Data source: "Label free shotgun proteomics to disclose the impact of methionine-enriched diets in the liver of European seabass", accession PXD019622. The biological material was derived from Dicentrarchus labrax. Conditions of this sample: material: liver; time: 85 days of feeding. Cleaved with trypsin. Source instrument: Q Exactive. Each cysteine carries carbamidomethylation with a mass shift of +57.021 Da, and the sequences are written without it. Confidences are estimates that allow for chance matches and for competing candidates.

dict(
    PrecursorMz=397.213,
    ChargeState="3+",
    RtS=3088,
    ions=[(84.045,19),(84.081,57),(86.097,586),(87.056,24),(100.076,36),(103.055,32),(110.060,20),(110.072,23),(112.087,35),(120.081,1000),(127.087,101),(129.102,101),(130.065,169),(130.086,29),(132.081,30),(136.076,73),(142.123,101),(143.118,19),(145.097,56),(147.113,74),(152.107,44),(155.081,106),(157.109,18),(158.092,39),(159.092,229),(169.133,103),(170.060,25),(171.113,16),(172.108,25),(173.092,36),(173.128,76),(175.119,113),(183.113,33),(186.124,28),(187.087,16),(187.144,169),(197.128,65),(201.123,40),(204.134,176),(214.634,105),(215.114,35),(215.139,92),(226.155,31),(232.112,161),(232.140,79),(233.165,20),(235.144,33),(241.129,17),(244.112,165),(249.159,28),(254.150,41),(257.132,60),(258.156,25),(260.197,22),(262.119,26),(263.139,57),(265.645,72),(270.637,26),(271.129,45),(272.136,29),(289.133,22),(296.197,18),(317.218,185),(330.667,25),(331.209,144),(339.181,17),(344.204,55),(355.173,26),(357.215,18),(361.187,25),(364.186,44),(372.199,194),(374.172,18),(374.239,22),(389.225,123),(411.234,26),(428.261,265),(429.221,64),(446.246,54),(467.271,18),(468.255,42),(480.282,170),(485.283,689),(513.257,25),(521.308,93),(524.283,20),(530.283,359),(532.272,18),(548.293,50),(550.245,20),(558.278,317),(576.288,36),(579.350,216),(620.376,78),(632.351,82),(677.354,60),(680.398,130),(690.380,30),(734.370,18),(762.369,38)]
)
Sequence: RTNWFGPVGR
How sure: 99%
Other contenders: none close
Formula: C54H80N18O13 | Theoretical neutral mass: 1188.6152 Da | Share of listed intensity explained: 50% | Cleavages seen: 8 of 9 | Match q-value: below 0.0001 | Protein: Dimethylglycine dehydrogenase, mitochondrial (dmgdh, A0A8C4DC00) | Residues: 516-525 | Protein's organism: Dicentrarchus labrax | Residues the ladder does not order: R1-T2
Peak annotations:
87.056,imm(N)
112.087,imm(R-NH3)
120.081,imm(F)
127.087,internal GP-CO
155.081,internal GP
157.109,y1-H2O
158.092,y1-NH3
159.092,imm(W)
169.133,internal PV-CO
175.119,y1
197.128,internal PV
214.634,y4^2
215.114,y2-NH3
232.140,y2
241.129,b2-NH3
254.150,internal GPV
258.156,b2
270.637,b4-H2O^2
271.129,b4-NH3^2
331.209,y3
344.204,a3
355.173,b3-NH3
372.199,b3
411.234,y4-NH3
428.261,y4
468.255,y5-NH3
485.283,y5
530.283,a4
558.278,b4
632.351,y6
734.370,a6
762.369,b6